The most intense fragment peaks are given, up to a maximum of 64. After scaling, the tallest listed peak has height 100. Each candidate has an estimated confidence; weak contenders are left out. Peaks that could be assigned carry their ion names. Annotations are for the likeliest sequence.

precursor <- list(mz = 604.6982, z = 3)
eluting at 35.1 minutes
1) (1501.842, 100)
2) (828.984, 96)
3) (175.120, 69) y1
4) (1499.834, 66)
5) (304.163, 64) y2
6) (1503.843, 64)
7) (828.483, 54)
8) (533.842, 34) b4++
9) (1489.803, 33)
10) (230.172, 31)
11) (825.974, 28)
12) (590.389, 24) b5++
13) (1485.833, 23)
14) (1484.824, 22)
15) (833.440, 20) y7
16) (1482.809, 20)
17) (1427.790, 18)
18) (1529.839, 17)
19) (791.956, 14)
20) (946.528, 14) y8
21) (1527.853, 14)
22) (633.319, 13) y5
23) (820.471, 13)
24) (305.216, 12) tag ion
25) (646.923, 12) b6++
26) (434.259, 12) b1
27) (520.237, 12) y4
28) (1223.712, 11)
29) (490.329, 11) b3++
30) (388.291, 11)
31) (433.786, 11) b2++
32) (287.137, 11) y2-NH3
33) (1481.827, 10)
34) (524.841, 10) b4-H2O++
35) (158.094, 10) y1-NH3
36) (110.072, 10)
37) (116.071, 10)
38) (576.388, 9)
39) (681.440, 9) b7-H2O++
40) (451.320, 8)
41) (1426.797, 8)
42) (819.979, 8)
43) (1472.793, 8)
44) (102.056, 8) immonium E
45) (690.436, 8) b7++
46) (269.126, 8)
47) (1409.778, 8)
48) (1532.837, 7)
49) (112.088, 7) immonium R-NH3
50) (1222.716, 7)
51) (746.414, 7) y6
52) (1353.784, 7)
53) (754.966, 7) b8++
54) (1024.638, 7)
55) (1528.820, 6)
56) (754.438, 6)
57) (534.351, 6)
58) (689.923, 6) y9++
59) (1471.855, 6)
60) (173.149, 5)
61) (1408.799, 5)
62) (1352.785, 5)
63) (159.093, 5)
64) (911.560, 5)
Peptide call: (+304.21)-EK(+304.21)LSILSEER (secure, 99%)
Modified residues: a TMTpro tag on the N-terminus and a TMTpro tag on K2
Chemical formula: C67[13C]14H140N16[15N]4O25
Monoisotopic mass: 1811.0650 Da
Bond coverage: 9 of 9
Precursor neutral mass: 1811.073 Da

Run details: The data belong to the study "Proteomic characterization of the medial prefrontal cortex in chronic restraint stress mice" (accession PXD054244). Sample from Mus musculus. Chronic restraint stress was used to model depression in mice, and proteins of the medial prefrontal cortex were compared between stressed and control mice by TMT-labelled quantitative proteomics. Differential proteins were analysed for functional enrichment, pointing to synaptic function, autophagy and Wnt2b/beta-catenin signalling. Digestion of the proteins employed trypsin. Instrument = Orbitrap Fusion Lumos.